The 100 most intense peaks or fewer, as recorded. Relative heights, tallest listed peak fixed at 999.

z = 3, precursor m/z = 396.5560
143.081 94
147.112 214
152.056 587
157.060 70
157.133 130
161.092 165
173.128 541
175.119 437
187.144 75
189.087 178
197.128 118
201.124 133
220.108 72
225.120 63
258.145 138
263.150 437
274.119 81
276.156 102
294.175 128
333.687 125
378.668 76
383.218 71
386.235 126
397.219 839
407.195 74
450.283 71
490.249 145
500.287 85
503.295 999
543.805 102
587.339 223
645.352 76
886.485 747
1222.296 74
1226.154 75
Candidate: TSIDALHFRK (prob. 0.99)
Modified residues: none | Chemical formula: C53H86N16O15 | Intensity explained: 27% | Bonds covered: 7 of 9 | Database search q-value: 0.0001 | Taxon: Caenorhabditis elegans | Order taken from the database: A5-L6, F8-R9
Labelled peaks: 886.485 y7; 587.339 y4; 147.112 y1; 189.087 b2; 161.092 a2; 294.175 y4++; 386.235 y6++; 543.805 y9++; 500.287 y8++; 450.283 y3

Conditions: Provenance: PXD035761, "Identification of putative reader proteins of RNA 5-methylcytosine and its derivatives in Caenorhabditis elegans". The biological material was derived from Caenorhabditis elegans. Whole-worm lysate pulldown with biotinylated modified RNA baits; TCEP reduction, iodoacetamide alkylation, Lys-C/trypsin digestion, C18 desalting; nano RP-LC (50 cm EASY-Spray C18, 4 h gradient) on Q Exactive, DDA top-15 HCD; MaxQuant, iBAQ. Sample details: material: whole worm lysate, RNA bait pulldown; time: gravid adult; medium: NGM plates with E. coli HB101. Peptides were generated by digestion with trypsin. The spectra were recorded on Q Exactive. Note that fragments of known charge are reported as if singly charged.